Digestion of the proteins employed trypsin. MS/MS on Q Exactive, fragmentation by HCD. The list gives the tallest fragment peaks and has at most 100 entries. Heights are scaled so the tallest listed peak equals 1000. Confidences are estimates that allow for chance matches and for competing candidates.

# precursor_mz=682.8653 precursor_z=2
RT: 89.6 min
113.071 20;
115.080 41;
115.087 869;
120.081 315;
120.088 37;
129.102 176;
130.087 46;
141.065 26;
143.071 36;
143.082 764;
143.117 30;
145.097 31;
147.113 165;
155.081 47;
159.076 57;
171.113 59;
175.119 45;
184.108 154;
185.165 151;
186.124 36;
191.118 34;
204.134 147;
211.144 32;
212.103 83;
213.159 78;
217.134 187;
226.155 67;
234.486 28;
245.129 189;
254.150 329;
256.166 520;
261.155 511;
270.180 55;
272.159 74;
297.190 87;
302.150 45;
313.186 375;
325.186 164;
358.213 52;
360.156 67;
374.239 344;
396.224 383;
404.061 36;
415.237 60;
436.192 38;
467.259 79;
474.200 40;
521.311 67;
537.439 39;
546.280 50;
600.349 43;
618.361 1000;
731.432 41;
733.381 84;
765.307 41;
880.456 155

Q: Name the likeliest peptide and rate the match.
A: (+43.01)-VLGTAFDPFLGGK (0.90)

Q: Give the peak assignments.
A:
618.361,y6
115.087,a1
143.082,b1
256.166,b2
261.155,y3
396.224,b4-H2O
313.186,b3
374.239,y4
254.150,int(LGT-H2O)
120.081,imm. F
245.129,int(PF)
217.134,int(PF-CO)
129.102,y1-H2O
147.113,y1
880.456,y8
204.134,y2
733.381,y7
467.259,b5-H2O
272.159,int(LGT)
360.156,int(FDP)
521.311,y5
171.113,int(LG)
159.076,int(GT)
358.213,int(PFL)
546.280,y11-H2O++
130.087,y1-NH3
186.124,y2-H2O
143.117,int(LG-CO)
141.065,int(GT-H2O)

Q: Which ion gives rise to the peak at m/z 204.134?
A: The peak at m/z 204.134 is assigned to y2, which represents the last 2 residues (GK), charge 1+.